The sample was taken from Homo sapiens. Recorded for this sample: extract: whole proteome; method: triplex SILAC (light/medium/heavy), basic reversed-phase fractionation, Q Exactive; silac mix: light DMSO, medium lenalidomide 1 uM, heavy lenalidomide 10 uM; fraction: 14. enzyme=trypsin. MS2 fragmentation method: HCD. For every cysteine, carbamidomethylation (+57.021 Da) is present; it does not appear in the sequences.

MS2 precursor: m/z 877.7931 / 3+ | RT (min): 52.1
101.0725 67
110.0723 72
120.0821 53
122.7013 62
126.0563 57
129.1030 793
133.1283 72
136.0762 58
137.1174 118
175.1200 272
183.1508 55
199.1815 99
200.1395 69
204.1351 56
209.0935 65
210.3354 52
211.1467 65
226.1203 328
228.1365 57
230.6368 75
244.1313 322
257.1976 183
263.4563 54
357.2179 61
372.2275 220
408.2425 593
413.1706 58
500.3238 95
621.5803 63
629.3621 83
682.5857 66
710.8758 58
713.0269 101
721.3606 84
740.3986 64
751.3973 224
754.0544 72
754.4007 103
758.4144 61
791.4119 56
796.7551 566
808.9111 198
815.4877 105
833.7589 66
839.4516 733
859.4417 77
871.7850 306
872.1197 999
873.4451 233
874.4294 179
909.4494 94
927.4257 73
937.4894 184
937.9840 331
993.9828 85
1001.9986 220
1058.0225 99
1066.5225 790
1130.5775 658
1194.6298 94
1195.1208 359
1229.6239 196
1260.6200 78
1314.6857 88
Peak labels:
* 175.12 = y1
* 226.12 = b2-H2O
* 230.64 = y3^2
* 244.13 = b2
* 257.20 = internal KK
* 372.23 = b3
* 408.24 = y6^2
* 500.32 = b4
* 629.36 = b5
* 721.36 = b12-H2O^2
* 740.40 = b6-H2O
* 751.40 = y12^2
* 754.05 = y18^3
* 758.41 = b6
* 796.76 = y19^3
* 808.91 = y13^2
* 815.49 = y6
* 839.45 = y20^3
* 871.79 = precursor-H2O^3
* 872.12 = precursor-NH3^3
* 873.45 = y14^2
* 937.49 = y15^2
* 937.98 = y15^2 iso1
* 1002.00 = y16^2
* 1058.02 = y17-NH3^2
* 1066.52 = y17^2
* 1130.58 = b9
* 1194.63 = y19^2
Candidates, best first:
#1 DKKKEEKEDEISLEDLIERER (near certain)
PTMs: none; Error: +6.7 ppm; Bonds covered: 12 of 20; Source protein: Zinc finger CCCH domain-containing protein 15 (ZC3H15, Q8WU90); Residues: 220-240; Neutral mass: 2630.357 Da